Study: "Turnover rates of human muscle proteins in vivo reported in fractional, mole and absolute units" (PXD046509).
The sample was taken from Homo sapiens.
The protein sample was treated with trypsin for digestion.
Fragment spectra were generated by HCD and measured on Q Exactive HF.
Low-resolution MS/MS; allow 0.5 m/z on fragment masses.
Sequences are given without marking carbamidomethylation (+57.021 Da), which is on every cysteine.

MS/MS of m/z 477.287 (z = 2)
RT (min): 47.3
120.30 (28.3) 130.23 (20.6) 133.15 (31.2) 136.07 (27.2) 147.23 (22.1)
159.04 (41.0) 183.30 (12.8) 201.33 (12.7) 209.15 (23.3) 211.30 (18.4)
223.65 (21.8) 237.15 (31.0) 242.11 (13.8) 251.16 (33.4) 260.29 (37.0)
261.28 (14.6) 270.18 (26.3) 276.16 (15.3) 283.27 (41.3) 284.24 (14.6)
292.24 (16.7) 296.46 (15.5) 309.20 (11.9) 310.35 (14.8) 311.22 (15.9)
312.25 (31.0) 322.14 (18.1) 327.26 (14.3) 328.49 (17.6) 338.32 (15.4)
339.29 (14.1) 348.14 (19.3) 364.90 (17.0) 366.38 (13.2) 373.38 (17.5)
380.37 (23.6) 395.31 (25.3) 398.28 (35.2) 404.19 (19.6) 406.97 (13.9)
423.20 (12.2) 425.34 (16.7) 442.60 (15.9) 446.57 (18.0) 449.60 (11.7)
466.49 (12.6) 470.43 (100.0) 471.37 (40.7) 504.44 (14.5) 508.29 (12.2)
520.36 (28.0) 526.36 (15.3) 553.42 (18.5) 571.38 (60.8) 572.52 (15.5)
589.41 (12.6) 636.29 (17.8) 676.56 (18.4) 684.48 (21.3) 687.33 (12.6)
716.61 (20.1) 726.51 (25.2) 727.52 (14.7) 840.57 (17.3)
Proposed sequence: GTEVPPLIK
ID confidence: 98%
Mods: none | Elemental formula: C44H76N10O13 | Explained intensity: 23% | Cleavages seen: 4 of 8 | From protein: Matrix-remodeling-associated protein 5 (MXRA5, Q9NR99) | Location: 798-806 | Neutral mass: 952.559 Da | Order taken from the database: G1-T2, E3-P5
Fragment matches: 147.23 (y1) | 373.38 (y3) | 470.43 (y4) | 398.28 (y7(2+)) | 159.04 (b2) | 270.18 (b3-18) | 260.29 (y2 or a3) | 471.37 (y4 13C)